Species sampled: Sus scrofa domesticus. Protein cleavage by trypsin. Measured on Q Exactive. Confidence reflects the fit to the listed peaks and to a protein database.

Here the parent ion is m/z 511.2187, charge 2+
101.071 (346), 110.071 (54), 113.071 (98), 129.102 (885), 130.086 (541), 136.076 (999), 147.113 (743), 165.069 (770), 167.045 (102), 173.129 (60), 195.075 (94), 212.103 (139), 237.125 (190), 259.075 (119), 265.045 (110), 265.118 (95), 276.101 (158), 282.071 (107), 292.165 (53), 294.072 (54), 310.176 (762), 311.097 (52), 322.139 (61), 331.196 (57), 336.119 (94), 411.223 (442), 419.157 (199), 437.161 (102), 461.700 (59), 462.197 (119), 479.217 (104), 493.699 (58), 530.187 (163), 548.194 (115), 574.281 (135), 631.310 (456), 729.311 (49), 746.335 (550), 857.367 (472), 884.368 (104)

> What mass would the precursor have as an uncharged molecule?
Subtract 1.00728 from the m/z and multiply the result by 2: 1020.423 Da.

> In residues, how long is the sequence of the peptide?
8 residues long.

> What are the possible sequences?
#1 M[Oxidation]QDGYTYK, almost certain, 99%

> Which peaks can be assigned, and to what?
101.071 (Imm-Q), 129.102 (y1-H2O), 130.086 (y1-NH3), 136.076 (Imm-Y), 147.113 (y1), 212.103 (b2-CH4SO), 237.125 (int(YT-CO)), 259.075 (b2-NH3), 265.118 (int(YT)), 276.101 (b2), 292.165 (y2-H2O), 310.176 (y2), 322.139 (int(GYT)), 336.119 (int(DGY)), 411.223 (y3), 479.217 (precursor-CH4SO 2+), 574.281 (y4), 631.310 (y5), 729.311 (y6-NH3), 746.335 (y6), 857.367 (y7-NH3)

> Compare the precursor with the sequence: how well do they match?
A theoretical m/z of 511.2184 puts the error at +0.6 ppm.

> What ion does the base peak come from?
Peak at m/z 136.076, assigned Imm-Y: the immonium ion of tyrosine.

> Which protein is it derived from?
Myelin and lymphocyte protein (MAL, A0A8D0YN95), residues 186 to 193 (other genes whose proteins hold it: 3).